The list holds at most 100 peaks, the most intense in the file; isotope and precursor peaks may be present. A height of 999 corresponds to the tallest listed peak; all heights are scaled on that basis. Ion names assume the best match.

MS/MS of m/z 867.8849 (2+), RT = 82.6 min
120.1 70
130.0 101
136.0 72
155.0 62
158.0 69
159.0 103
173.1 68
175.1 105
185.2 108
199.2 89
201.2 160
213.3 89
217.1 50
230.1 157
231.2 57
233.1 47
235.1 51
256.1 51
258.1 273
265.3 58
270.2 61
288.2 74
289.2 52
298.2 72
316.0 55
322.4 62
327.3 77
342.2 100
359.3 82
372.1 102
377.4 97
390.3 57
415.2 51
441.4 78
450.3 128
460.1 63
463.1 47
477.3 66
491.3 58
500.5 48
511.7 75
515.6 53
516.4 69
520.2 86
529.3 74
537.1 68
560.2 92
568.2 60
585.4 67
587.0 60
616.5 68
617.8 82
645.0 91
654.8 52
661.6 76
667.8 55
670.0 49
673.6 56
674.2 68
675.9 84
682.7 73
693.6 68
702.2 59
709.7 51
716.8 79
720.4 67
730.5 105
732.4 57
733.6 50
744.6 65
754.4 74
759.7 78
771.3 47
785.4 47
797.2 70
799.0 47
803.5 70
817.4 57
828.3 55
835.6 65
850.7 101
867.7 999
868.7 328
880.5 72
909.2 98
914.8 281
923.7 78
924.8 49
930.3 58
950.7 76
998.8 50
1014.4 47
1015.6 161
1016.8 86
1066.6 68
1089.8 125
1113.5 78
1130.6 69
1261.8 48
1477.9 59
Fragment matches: 175.1 y1 +R, 322.4 y2 +F, 450.3 y3 +Q, 817.4 y6 +YGF, 914.8 y7 +P, 1015.6 y8 +T, 1130.6 y9 +D, 1261.8 y10 +M, 1477.9 y12 +TD, 258.1 b2 +WA, 359.3 b3 +T, 720.4 b6 +DMD, 702.2 b6-H2O, 803.5 b7-H2O, 230.1 a2, 120.1 imm. F, 136.0 imm. Y, 1016.8 y8 13C
ID: WATDMDTPYGFQFR - 99%
Modifications: none
Precursor error: +2.6 ppm
Matched intensity: 22%
Cleavages seen: 10 of 13
Measured neutral mass: 1733.755 Da
Order taken from the database: W1-A2, Y9-F11

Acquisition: Material from Methylorubrum extorquens PA1 was analysed. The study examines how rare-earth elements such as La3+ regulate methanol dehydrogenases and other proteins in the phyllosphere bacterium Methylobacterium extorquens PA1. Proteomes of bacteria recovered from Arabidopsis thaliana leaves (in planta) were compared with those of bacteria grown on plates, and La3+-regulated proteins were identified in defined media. The sample: strain: PA1; material: bacterial cells. The digestion used trypsin. Mass spectrometer Orbitrap Fusion, fragmentation HCD. Fragment tolerance: 0.5 m/z.